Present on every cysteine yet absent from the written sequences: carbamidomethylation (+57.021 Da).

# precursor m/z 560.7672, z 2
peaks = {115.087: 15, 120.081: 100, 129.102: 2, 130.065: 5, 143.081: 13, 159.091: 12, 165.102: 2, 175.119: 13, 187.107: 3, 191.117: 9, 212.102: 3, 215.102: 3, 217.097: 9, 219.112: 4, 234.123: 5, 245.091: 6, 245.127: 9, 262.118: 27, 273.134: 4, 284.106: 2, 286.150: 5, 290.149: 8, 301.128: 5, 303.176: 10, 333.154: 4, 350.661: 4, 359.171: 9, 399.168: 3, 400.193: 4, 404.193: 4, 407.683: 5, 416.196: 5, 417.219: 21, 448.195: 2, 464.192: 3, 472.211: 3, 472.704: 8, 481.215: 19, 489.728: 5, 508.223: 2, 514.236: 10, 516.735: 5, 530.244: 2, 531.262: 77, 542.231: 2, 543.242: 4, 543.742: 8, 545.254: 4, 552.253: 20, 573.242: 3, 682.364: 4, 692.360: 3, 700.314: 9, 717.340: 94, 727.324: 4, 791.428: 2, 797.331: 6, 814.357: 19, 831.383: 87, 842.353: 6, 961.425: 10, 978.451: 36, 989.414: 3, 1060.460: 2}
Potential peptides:
1. AAFNWNNQR, probability 99%
Theoretical neutral mass: 1119.5210 Da; Mass error: -1.0 ppm; Share of listed intensity explained: 86%; Bond coverage: 7 of 8; From protein: C-type lectin domain family 18 member C (CLEC18C, Q8NCF0); Neutral mass: 1119.520 Da; Stretches of unproven order: none
Explained peaks: 115.087 -> a2, 120.081 -> immonium F, 143.081 -> b2, 159.091 -> immonium W, 175.119 -> y1, 191.117 -> internal AF-CO, 219.112 -> internal AF, 234.123 -> internal FN-CO, 262.118 -> internal FN, 273.134 -> internal NW-CO, 286.150 -> y2-NH3, 290.149 -> b3, 301.128 -> internal NW, 303.176 -> y2, 333.154 -> internal AFN, 350.661 -> y5-NH3^2, 359.171 -> y5^2, 400.193 -> y3-NH3, 404.193 -> b4, 407.683 -> y6-NH3^2, 416.196 -> y6^2, 417.219 -> y3, 448.195 -> internal FNW, 481.215 -> y7-NH3^2, 489.728 -> y7^2, 514.236 -> y4-NH3, 516.735 -> y8-NH3^2, 531.262 -> y4, 552.253 -> precursor-NH3^2, 573.242 -> b5-NH3, 700.314 -> y5-NH3, 717.340 -> y5, 814.357 -> y6-NH3, 831.383 -> y6, 961.425 -> y7-NH3, 978.451 -> y7

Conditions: This sample is of Homo sapiens origin. MS2 fragmentation method: HCD.